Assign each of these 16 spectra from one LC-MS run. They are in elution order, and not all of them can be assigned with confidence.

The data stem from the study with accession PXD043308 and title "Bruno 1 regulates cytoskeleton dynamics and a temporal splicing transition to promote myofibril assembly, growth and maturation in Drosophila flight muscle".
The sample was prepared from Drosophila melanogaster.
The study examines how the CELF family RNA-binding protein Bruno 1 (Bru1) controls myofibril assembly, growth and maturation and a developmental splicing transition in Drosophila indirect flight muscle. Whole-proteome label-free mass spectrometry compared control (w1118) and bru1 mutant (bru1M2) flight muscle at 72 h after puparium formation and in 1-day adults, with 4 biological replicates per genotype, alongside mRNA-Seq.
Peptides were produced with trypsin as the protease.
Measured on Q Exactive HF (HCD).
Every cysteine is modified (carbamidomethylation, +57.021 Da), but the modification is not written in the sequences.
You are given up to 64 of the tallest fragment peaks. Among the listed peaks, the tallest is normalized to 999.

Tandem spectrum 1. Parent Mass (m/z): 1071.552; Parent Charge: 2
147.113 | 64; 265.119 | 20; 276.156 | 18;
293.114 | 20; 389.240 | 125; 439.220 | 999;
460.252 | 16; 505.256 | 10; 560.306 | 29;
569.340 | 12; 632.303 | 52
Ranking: no reliable match

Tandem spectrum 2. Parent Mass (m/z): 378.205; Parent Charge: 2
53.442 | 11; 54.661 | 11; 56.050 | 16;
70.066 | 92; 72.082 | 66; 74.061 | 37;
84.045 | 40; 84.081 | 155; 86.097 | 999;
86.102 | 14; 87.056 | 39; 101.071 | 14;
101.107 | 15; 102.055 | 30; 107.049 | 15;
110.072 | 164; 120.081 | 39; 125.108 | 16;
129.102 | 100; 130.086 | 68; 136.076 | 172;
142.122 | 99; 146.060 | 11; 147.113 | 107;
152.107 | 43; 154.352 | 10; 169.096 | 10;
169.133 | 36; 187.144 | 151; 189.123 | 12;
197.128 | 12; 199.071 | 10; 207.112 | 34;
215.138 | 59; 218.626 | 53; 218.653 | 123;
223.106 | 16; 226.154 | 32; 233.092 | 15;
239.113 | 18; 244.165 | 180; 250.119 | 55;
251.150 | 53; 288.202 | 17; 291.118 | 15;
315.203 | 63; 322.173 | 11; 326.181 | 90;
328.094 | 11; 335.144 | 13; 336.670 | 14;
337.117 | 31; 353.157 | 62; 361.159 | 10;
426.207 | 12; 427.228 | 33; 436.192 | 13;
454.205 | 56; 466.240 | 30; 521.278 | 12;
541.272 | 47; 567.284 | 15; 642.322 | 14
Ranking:
#1 ITHAGEK (prob. 30%)
Peak assignments: y1+ (147.113), y5+ (541.272), y6+ (642.322), b2+ (215.138), y1-H2O+ (129.102), y1-NH3+ (130.086), b2-H2O+ (197.128), a2+ (187.144), int. TH (239.113), Imm-T (74.061), Imm-E-H2O (84.045), Imm-K-NH3 (84.081), Imm-L/I (86.097), Imm-K (101.107), Imm-E (102.055), Imm-H (110.072)

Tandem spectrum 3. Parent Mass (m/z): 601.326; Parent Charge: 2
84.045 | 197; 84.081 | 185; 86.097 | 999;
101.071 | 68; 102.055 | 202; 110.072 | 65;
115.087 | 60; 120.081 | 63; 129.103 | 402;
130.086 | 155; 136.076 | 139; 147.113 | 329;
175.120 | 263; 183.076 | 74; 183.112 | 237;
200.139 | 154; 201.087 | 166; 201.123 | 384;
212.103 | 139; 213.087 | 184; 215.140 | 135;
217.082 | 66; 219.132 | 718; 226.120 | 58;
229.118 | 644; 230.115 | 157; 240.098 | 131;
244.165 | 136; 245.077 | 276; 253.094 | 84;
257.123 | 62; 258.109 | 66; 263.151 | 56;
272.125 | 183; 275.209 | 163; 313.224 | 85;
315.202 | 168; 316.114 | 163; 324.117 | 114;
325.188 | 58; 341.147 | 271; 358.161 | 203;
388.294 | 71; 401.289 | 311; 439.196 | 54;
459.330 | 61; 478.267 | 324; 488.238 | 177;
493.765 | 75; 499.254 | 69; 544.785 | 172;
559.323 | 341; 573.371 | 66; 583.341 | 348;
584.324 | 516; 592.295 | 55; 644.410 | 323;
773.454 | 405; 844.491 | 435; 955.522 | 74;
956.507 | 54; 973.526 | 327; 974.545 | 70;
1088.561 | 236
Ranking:
#1 LDEADTRLLR (prob. 35%)
Peak assignments: y1+ (175.120), y3+ (401.289), y6+ (773.454), y7+ (844.491), y8+ (973.526), y9+ (1088.561), y9++ (544.785), b2+ (229.118), b3+ (358.161), y8-H2O+ (955.522), y8-NH3+ (956.507), y8-H2O++ (478.267), a2+ (201.123), int. DEA (316.114), Imm-E-H2O (84.045), Imm-L/I (86.097), Imm-E (102.055)

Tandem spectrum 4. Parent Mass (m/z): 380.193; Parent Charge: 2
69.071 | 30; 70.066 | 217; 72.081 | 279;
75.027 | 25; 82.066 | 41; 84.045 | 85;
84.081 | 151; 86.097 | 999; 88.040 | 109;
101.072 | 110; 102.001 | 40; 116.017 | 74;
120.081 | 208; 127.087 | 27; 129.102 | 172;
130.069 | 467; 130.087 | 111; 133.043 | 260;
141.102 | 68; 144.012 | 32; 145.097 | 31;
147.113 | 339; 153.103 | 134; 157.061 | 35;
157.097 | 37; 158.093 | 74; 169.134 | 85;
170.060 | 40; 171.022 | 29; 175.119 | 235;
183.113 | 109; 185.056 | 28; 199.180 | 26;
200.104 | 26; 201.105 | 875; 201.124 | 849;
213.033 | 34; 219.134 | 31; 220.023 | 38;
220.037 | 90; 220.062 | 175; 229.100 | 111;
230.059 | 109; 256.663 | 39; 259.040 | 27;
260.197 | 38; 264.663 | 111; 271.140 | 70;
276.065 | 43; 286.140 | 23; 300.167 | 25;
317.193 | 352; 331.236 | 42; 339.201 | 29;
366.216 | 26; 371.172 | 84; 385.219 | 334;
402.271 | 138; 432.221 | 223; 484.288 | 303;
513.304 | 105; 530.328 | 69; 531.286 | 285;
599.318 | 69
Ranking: unassigned

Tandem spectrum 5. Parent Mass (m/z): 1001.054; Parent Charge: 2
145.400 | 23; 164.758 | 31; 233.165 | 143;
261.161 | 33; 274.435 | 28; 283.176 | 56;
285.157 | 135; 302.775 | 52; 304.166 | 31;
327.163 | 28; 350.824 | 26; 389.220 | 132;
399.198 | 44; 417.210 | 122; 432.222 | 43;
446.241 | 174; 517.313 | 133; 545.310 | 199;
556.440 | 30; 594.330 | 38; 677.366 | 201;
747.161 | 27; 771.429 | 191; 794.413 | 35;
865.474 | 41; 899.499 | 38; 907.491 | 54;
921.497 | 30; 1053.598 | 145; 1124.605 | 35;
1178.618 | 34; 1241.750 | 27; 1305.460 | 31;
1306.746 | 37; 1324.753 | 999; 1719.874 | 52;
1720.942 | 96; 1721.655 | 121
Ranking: no reliable match

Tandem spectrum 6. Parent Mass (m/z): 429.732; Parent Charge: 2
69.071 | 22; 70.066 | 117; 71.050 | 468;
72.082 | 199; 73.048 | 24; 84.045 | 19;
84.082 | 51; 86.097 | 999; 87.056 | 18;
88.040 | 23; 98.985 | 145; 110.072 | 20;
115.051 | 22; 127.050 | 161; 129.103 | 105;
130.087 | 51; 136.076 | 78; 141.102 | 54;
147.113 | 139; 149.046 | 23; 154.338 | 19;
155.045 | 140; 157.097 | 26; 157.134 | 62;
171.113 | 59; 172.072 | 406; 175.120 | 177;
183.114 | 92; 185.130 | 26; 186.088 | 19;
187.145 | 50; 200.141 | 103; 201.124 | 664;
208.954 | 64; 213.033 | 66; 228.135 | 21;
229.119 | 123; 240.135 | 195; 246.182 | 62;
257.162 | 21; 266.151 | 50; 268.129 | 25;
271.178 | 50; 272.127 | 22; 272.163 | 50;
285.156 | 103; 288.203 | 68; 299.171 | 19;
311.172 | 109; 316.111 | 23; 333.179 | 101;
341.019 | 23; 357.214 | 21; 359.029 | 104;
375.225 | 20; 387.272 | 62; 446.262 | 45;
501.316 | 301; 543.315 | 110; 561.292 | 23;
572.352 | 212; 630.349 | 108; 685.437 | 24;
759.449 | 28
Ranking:
#1 DLSPLGEK (prob. 75%)
Peak assignments: y1+ (147.113), y3+ (333.179), y4+ (446.262), y5+ (543.315), y5++ (272.163), y6+ (630.349), b2+ (229.119), y1-H2O+ (129.103), y1-NH3+ (130.087), a1+ (88.040), a2+ (201.124), Imm-P (70.066), Imm-E-H2O (84.045), Imm-K-NH3 (84.082), Imm-L/I (86.097)
Probable co-eluting peptide: GNLANVIR/2 at m/z 428.75, with b2+ (172.072), y1+ (175.120), b3+ (285.156), y2+ (288.203), y3+ (387.272), y4+ (501.316), y5+ (572.352), y6+ (685.437)

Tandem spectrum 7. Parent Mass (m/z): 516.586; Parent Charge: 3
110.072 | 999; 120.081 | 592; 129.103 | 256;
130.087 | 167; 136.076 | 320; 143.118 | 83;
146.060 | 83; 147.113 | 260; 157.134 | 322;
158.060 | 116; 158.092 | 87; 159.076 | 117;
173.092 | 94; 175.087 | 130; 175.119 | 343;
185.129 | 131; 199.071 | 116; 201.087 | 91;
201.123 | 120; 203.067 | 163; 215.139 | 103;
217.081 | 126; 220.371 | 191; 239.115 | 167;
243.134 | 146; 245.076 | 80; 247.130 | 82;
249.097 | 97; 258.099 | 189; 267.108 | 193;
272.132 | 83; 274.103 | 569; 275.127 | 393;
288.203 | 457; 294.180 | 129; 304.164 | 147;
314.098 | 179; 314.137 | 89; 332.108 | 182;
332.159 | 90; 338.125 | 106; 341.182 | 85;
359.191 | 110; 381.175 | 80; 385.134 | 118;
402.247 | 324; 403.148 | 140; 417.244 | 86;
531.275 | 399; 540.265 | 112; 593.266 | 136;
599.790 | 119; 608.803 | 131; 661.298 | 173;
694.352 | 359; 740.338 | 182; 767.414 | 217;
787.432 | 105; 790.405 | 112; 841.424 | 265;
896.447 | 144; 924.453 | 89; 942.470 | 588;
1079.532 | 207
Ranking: no peptide assigned

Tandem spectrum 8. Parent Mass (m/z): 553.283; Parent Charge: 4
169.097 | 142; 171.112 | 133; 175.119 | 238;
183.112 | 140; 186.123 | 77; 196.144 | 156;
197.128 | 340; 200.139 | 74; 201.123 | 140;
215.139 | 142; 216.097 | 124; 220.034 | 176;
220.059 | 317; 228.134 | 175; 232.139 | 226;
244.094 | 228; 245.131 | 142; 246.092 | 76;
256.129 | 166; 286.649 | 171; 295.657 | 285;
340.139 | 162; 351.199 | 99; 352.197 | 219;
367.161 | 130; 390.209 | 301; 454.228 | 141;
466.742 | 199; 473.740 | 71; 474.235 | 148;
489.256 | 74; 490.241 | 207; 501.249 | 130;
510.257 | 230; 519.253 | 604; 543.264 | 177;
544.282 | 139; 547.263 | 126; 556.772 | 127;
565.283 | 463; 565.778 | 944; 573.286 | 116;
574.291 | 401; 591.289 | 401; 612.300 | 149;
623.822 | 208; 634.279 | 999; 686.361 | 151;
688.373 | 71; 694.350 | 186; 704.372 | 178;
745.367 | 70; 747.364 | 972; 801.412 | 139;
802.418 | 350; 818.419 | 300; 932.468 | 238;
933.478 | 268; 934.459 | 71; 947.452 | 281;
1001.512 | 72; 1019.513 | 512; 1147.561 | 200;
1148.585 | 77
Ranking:
#1 MLFPMALVWMSISLAETNR (prob. 40%)
Peak assignments: y1+ (175.119), y3+ (390.209), y4+ (519.253), y6++ (352.197), b2+ (245.131), b4+ (489.256), y4-H2O+ (501.249)

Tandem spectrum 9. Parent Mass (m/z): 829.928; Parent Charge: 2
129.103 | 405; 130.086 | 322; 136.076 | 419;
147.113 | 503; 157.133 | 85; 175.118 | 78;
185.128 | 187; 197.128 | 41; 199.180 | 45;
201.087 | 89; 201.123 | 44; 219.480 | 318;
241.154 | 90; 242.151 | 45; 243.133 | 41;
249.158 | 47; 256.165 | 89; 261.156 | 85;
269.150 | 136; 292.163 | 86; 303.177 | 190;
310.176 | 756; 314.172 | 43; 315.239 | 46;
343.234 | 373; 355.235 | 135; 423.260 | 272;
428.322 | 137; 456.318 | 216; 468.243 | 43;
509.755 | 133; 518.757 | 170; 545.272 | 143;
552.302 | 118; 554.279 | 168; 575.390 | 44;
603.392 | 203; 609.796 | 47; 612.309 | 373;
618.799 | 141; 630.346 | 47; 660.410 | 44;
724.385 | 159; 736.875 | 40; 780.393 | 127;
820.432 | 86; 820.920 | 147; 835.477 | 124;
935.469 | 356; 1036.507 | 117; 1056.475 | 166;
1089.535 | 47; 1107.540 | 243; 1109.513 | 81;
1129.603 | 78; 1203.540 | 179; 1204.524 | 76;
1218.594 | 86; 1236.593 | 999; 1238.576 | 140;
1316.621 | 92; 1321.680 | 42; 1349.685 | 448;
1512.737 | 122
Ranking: not identified

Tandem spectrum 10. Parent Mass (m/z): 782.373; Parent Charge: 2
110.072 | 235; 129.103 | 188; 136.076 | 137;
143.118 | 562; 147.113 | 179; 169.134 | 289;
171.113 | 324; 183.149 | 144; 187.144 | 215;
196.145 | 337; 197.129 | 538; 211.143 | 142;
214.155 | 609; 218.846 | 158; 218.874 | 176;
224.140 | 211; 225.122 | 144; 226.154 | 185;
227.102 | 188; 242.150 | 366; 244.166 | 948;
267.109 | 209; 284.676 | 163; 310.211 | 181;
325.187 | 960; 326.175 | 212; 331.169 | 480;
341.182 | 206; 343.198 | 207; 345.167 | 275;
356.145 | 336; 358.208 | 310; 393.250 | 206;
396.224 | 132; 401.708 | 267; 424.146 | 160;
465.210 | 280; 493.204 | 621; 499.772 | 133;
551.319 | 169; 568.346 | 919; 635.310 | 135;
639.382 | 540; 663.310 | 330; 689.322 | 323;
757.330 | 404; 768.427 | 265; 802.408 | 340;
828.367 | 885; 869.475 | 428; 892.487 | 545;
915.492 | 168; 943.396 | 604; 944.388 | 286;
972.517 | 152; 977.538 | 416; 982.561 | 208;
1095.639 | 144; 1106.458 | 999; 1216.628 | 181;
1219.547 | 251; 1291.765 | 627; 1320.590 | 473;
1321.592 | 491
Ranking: no reliable match
Part of the spectrum fits: QLTIYDAGTYTCR/2 at m/z 781.37, with b2+ (242.150), b3+ (343.198), y6+ (757.330), y7+ (828.367), y8+ (943.396), y9+ (1106.458), y10+ (1219.547), y11+ (1320.590)

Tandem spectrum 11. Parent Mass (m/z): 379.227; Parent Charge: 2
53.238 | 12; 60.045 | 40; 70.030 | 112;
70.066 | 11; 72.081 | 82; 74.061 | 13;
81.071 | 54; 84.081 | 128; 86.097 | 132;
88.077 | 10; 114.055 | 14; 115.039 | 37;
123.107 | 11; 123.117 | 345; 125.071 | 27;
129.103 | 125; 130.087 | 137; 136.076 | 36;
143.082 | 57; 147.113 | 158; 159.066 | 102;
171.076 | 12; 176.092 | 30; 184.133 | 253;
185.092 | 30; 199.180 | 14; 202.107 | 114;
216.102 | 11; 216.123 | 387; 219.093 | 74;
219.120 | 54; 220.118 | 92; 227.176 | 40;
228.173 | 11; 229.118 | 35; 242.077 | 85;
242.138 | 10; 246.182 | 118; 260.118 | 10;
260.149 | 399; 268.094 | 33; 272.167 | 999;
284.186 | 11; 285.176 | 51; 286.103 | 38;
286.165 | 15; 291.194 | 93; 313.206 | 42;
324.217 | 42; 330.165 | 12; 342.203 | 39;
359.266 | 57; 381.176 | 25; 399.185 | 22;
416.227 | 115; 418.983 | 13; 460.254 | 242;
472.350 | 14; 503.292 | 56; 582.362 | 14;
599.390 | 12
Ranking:
#1 [Gln->pyro-Glu]-QTSVLVK (prob. 35%)
Peak assignments: y1+ (147.113), y2+ (246.182), y3+ (359.266), b4+ (399.185), y1-H2O+ (129.103), y1-NH3+ (130.087), b4-H2O+ (381.176), a2+ (185.092), Imm-S (60.045), Imm-V (72.081), Imm-T (74.061), Imm-K-NH3 (84.081), Imm-L/I (86.097)

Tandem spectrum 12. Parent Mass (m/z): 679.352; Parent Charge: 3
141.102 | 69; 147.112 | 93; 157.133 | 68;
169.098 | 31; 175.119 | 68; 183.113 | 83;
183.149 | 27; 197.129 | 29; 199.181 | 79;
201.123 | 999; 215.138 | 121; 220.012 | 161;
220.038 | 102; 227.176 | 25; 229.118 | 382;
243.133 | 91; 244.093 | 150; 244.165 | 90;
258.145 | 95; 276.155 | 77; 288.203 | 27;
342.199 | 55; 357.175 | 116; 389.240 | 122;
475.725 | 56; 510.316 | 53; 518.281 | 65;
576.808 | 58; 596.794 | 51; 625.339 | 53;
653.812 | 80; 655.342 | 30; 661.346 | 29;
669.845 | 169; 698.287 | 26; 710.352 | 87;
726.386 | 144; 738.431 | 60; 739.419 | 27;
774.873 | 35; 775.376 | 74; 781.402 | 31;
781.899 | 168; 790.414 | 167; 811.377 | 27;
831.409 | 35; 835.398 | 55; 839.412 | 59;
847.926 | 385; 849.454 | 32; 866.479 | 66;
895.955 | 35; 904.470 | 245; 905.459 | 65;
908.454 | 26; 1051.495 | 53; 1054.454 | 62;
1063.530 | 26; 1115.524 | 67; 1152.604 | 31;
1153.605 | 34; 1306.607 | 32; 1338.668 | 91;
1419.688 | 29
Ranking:
#1 DLLDQIGEGGRNIHEIEK (prob. 99%)
Peak assignments: y1+ (147.112), y2+ (276.155), y3+ (389.240), y4+ (518.281), y5+ (655.342), y10+ (1152.604), y10++ (576.808), y12+ (1338.668), y12++ (669.845), y13++ (726.386), y14++ (790.414), y15++ (847.926), y16++ (904.470), b2+ (229.118), b3+ (342.199), y2-H2O+ (258.145), y14-H2O++ (781.402), y14-NH3++ (781.899), y15-NH3++ (839.412), y16-NH3++ (895.955), a2+ (201.123), int. LL-CO (199.181), int. EI-CO (215.138), int. LL (227.176), int. EI (243.133), int. DQ (244.093), int. LDQ (357.175), y10+ 13C (1153.605)

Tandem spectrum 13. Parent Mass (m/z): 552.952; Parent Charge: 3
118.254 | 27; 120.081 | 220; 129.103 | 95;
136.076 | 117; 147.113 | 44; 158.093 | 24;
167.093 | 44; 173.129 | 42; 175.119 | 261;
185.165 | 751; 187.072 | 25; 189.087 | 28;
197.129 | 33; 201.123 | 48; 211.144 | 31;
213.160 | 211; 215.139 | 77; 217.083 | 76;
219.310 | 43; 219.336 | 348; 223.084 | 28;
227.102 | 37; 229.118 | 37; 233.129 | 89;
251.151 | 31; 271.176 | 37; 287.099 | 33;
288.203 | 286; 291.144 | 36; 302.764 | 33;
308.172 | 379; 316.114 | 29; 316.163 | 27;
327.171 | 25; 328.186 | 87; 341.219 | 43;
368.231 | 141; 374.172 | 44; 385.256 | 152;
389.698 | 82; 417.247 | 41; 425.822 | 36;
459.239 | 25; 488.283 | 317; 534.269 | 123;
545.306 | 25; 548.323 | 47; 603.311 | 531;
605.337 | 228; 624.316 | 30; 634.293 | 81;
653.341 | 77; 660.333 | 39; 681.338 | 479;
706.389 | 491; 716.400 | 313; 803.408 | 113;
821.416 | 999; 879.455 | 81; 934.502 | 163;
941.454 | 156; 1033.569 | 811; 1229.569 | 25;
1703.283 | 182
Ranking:
#1 EVTERYYWEILR (prob. 30%)
Peak assignments: y1+ (175.119), y2+ (288.203), y5+ (716.400), y6+ (879.455), b2+ (229.118), b6++ (389.698), b7+ (941.454), y1-NH3+ (158.093), y2-NH3+ (271.176), a2+ (201.123), Imm-Y (136.076)

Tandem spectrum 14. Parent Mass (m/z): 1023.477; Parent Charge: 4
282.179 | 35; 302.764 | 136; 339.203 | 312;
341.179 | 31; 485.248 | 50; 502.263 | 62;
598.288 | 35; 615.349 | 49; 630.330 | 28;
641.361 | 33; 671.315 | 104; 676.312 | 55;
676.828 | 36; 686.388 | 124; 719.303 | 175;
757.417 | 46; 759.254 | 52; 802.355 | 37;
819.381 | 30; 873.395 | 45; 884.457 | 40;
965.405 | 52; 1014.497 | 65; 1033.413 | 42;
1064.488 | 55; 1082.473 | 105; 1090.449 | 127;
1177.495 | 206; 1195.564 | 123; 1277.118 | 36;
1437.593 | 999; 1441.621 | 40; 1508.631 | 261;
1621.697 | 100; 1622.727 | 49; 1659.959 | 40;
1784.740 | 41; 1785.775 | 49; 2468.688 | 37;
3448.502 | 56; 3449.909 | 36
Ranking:
#1 LTDSGAMGYSVIVSATASDAAPLQYLAPYSGCAMGEYFR (prob. 90%)
Peak assignments: y3+ (485.248), y5+ (671.315), y6+ (802.355), y7+ (873.395), y8+ (1033.413), y9+ (1090.449), y10+ (1177.495), y12+ (1437.593), y12++ (719.303), y13+ (1508.631), y14+ (1621.697), b11+ (1082.473), b12+ (1195.564), b10-H2O+ (965.405), b11-H2O+ (1064.488), int. APL (282.179), int. PLQ (339.203), int. PLQY (502.263), int. PLQYL (615.349), int. PLQYLA (686.388)

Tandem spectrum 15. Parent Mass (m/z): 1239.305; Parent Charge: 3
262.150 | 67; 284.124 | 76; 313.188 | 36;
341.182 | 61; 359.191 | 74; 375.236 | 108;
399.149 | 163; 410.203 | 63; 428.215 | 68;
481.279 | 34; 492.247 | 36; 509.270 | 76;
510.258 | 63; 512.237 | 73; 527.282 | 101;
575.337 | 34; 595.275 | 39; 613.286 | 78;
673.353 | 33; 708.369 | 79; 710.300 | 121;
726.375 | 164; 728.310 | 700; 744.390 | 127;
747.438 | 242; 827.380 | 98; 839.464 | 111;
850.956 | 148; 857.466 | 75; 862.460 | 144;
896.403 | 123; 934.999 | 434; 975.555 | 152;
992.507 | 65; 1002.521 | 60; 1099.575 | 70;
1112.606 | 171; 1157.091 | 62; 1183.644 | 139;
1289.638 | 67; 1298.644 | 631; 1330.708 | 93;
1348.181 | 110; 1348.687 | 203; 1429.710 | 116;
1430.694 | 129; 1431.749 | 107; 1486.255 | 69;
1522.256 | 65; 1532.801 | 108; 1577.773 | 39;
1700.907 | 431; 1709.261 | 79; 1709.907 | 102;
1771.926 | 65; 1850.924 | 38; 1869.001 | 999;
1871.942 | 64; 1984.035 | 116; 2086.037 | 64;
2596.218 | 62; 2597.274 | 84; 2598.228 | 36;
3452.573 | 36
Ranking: not identified
Part of the spectrum fits: GSITSVQAIYVPADDLTDPAPATTFAHLDATTVLSR/3 at m/z 1238.97, with y2+ (262.150), b4+ (359.191), y3+ (375.236), b7+ (673.353), b8+ (744.390), y7+ (747.438), y8+ (862.460), y10+ (1112.606), y11+ (1183.644), y12+ (1330.708), y14+ (1532.801), y16+ (1700.907), y17+ (1771.926)

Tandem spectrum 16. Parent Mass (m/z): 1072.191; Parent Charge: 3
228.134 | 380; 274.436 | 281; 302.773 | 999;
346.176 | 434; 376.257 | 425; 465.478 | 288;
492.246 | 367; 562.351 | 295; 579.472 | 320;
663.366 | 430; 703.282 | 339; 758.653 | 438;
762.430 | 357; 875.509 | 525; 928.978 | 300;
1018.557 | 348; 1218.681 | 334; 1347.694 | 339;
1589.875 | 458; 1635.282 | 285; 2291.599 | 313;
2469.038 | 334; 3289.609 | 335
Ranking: unassigned